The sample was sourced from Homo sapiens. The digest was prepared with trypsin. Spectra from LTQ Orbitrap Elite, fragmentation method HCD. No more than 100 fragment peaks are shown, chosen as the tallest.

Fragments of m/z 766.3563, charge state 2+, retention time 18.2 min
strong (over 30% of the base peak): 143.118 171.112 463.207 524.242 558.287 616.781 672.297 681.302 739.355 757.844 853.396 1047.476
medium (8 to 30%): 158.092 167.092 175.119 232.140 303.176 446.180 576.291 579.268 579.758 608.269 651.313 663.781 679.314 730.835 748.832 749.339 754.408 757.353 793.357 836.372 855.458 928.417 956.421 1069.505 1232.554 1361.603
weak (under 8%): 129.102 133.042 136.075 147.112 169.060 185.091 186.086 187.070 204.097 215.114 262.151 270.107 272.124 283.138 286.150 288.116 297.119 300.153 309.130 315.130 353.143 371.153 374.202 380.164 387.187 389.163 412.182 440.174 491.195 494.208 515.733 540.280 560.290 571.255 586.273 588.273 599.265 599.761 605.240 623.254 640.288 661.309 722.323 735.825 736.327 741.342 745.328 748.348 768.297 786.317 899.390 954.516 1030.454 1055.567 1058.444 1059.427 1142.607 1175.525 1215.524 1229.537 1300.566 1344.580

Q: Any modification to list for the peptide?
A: Yes, the following: carbamidomethylation on H6 and carbamidomethylation on C10.

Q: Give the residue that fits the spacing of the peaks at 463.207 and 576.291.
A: With a residue mass of 113.084, leucine or isoleucine (L/I) matches the gap of 113.084.

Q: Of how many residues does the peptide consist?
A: 13 amino acid residues.

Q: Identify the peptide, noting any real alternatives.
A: {"AVEGQH(cam)NYLC(cam)AGR": "fairly confident, 90%"}

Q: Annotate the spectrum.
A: 616.781 = y10^2, 853.396 = y7, 681.302 = y11^2, 672.297 = y11-H2O^2, 524.242 = y8^2, 143.118 = a2, 1047.476 = y8, 463.207 = y4, 739.355 = y6, 171.112 = b2, 757.844 = precursor-NH3^2, 576.291 = y5, 1232.554 = y10, 175.119 = y1, 303.176 = y3, 730.835 = y12^2, 608.269 = y10-NH3^2, 1361.603 = y11, 956.421 = b8, 1069.505 = b9, 232.140 = y2, 679.314 = b6, 793.357 = b7, 579.758 = y9-NH3^2, 757.353 = precursor-H2O^2, 446.180 = y4-NH3, 158.092 = y1-NH3, 836.372 = y7-NH3, 186.086 = int. GQ, 588.273 = y9^2, 300.153 = b3, 286.150 = y3-NH3, 215.114 = y2-NH3, 309.130 = int. H(cam)N, 297.119 = int. EGQ-H2O, 1229.537 = b10, 187.070 = int. EG, 1344.580 = y11-NH3, 169.060 = int. EG-H2O, 1175.525 = y9, 380.164 = int. GQH(cam), 133.042 = imm(C(cam)), 722.323 = y6-NH3, 1030.454 = y8-NH3, 515.733 = y8-NH3^2, 315.130 = int. EGQ, 136.075 = imm(Y), 494.208 = int. GQH(cam)N, 1300.566 = b11, 1215.524 = y10-NH3, 661.309 = b6-H2O